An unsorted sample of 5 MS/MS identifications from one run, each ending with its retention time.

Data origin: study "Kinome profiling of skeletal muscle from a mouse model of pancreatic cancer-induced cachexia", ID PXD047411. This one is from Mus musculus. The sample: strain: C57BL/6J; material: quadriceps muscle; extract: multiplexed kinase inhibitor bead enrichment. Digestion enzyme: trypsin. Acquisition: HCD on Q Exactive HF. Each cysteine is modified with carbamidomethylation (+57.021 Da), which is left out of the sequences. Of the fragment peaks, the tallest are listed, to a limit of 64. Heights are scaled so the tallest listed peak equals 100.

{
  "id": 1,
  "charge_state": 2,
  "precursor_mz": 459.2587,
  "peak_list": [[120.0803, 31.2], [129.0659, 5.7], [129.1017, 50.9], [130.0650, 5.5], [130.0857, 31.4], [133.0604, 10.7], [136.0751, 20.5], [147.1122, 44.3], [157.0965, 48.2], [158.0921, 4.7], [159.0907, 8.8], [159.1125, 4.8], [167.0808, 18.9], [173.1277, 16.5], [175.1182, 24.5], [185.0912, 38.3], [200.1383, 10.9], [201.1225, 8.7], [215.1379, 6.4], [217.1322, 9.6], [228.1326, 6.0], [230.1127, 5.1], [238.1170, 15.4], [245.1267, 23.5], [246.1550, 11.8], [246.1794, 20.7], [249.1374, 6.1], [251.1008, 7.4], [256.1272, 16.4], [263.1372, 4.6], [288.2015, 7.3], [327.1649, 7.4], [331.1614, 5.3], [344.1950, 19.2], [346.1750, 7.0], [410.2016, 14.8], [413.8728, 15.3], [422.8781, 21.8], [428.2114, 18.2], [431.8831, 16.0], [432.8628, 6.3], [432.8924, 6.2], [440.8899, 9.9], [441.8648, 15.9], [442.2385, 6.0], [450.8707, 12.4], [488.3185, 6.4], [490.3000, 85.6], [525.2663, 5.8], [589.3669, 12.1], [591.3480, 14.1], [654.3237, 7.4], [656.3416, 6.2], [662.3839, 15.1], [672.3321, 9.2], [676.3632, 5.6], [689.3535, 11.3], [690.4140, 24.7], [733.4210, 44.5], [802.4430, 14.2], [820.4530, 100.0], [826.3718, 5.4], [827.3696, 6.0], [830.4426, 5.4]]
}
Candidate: PSAATPFVK 99%
Fragment ions: immonium F (120.0803) | y1-H2O (129.1017) | y1-NH3 (130.0857) | y1 (147.1122) | a2 (157.0965) | b2-H2O (167.0808) | b2 (185.0912) | int. PF-CO (217.1322) | a3 (228.1326) | int. SAA (230.1127) | b3-H2O (238.1170) | int. PF (245.1267) | y2 (246.1794) | b3 (256.1272) | b4 (327.1649) | int. SAAT (331.1614) | int. PFV (344.1950) | int. TPF (346.1750) | b5-H2O (410.2016) | b5 (428.2114) | y4 (490.3000) | b6 (525.2663) | y5 (591.3480) | b7-H2O (654.3237) | y6 (662.3839) | b7 (672.3321) | y7 (733.4210) | y8-H2O (802.4430) | y8 (820.4530)
RT: 35.2 min

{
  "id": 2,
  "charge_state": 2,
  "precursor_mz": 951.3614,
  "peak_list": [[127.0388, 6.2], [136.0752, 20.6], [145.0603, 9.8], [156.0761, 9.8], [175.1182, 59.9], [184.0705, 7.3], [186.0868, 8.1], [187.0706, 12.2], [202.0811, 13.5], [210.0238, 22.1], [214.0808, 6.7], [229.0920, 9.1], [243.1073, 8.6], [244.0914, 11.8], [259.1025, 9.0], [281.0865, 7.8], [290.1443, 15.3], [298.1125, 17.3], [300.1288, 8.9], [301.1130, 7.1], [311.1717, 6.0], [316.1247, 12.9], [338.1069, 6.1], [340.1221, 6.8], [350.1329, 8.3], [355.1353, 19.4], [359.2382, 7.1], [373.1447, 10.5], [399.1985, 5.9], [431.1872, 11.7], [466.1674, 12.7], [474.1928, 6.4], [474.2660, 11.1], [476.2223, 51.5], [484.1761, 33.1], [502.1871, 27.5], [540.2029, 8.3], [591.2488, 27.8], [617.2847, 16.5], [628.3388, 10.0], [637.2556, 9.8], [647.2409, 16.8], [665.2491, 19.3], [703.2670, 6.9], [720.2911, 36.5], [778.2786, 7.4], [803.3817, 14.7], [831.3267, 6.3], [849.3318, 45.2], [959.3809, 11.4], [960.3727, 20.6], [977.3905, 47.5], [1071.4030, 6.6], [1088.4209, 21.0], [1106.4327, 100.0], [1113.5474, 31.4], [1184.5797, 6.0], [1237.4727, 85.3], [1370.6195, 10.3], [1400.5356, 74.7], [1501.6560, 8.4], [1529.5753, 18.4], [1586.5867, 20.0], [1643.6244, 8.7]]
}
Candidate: SGGGGGEYMEQEEDWDR 99%
Fragment ions: immonium Y (136.0752) | b2 (145.0603) | y1 (175.1182) | b3-H2O (184.0705) | int. GE (187.0706) | b3 (202.0811) | int. GGGG (229.0920) | int. GGE (244.0914) | b4 (259.1025) | y2 (290.1443) | b5-H2O (298.1125) | int. GGGE (301.1130) | b5 (316.1247) | int. GEY (350.1329) | b6-H2O (355.1353) | b6 (373.1447) | a7 (474.1928) | y3 (476.2223) | b7-H2O (484.1761) | b7 (502.1871) | y4 (591.2488) | a8 (637.2556) | b8-H2O (647.2409) | b8 (665.2491) | y5-NH3 (703.2670) | y5 (720.2911) | b9-H2O (778.2786) | y6-H2O (831.3267) | y6 (849.3318) | y7-H2O (959.3809) | y7-NH3 (960.3727) | y7 (977.3905) | y8-H2O (1088.4209) | y8 (1106.4327) | y9 (1237.4727) | y10 (1400.5356) | y11 (1529.5753) | y12 (1586.5867) | y13 (1643.6244)
RT: 60.2 min

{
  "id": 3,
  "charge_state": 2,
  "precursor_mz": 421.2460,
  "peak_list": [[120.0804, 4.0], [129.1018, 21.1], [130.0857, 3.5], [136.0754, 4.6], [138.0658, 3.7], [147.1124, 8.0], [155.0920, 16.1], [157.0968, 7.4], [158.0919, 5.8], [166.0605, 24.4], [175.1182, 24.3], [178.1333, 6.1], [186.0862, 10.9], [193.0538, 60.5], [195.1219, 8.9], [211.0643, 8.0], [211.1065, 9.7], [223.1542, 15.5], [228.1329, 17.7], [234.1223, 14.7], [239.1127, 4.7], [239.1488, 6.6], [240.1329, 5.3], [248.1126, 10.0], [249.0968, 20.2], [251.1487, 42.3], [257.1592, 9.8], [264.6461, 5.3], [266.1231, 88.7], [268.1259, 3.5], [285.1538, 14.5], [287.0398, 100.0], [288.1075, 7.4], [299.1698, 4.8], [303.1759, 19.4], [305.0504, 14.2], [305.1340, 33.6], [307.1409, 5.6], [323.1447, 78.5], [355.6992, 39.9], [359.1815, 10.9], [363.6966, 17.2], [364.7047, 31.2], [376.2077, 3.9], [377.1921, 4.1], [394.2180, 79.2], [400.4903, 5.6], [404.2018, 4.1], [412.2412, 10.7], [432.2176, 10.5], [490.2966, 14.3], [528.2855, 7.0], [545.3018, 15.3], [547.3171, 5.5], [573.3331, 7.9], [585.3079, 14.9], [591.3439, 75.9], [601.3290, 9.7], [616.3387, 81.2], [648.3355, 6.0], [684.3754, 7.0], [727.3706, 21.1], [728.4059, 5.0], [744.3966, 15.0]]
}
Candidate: LHTTTLR 95%
Fragment ions: y1-NH3 (158.0919) | y1 (175.1182) | a2 (223.1542) | b2 (251.1487) | y6-H2O++ (355.6992) | y6++ (364.7047) | prec-H2O++ (412.2412) | y4 (490.2966) | y5-H2O (573.3331) | y5 (591.3439) | y6 (728.4059)
RT: 14.9 min

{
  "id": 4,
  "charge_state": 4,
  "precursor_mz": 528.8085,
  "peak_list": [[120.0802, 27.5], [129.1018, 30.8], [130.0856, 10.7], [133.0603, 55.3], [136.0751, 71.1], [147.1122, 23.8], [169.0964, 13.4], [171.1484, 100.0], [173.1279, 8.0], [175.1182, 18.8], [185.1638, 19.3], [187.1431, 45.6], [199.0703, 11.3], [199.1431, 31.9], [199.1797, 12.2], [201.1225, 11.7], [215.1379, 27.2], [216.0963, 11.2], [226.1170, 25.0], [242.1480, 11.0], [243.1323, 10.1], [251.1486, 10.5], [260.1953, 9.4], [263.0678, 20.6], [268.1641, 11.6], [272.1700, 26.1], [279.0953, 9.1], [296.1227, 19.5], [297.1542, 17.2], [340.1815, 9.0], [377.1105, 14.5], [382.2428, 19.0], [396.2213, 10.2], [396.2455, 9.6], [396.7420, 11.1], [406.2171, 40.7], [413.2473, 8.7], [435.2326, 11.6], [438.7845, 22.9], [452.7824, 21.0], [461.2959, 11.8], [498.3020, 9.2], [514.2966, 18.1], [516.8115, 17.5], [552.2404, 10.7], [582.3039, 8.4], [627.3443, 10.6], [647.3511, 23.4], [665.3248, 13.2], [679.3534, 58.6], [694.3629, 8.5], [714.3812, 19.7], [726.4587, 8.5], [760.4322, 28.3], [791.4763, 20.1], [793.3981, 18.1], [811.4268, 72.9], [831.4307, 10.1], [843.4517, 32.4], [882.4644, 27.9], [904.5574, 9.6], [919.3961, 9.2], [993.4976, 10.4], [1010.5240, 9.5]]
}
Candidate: VVPQAVKPAVIQAPSETHIK 99%
Fragment ions: y1-H2O (129.1018) | y1-NH3 (130.0856) | y1 (147.1122) | a2 (171.1484) | b2 (199.1431) | y2 (260.1953) | int. PAV (268.1641) | int. PQA (297.1542) | int. VPQA (396.2213) | y7++ (406.2171) | y4 (498.3020) | int. PSETH (552.2404) | y5 (627.3443) | int. PSETHI (665.3248) | y6 (714.3812) | y7 (811.4268) | y8 (882.4644) | y9-NH3 (993.4976) | y9 (1010.5240)
RT: 50.4 min

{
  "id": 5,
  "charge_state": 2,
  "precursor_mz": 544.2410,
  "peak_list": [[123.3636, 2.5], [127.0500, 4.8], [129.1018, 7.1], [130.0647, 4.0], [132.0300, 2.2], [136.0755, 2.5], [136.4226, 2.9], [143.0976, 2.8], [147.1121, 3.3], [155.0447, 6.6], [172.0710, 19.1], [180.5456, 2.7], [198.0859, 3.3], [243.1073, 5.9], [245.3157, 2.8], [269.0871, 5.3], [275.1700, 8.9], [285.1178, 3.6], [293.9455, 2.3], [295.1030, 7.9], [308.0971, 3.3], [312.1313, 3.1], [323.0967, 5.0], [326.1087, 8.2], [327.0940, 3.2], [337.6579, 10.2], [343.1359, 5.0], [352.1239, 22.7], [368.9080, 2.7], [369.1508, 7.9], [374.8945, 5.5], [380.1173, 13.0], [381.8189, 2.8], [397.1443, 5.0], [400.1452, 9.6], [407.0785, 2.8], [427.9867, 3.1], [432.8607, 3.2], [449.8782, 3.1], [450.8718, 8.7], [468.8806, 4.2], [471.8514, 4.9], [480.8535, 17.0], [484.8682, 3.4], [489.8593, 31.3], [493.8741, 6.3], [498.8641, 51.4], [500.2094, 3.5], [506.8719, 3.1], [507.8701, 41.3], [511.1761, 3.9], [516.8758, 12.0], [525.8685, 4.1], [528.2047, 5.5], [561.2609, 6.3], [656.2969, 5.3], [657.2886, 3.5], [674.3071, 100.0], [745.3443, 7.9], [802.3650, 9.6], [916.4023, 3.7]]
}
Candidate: GNNGAP[Oxidation]GNDGAK 90%
Fragment ions: y1-H2O (129.1018) | y1 (147.1121) | b2-NH3 (155.0447) | b2 (172.0710) | int. NGA (243.1073) | b3-NH3 (269.0871) | y3 (275.1700) | int. P[Oxidation]GN (285.1178) | b4-NH3 (326.1087) | y7++ (337.6579) | b4 (343.1359) | b5-NH3 (397.1443) | int. P[Oxidation]GND (400.1452) | int. P[Oxidation]GNDGA (528.2047) | y6 (561.2609) | y7-H2O (656.2969) | y7 (674.3071) | y8 (745.3443) | y9 (802.3650) | y10 (916.4023)
RT: 4.8 min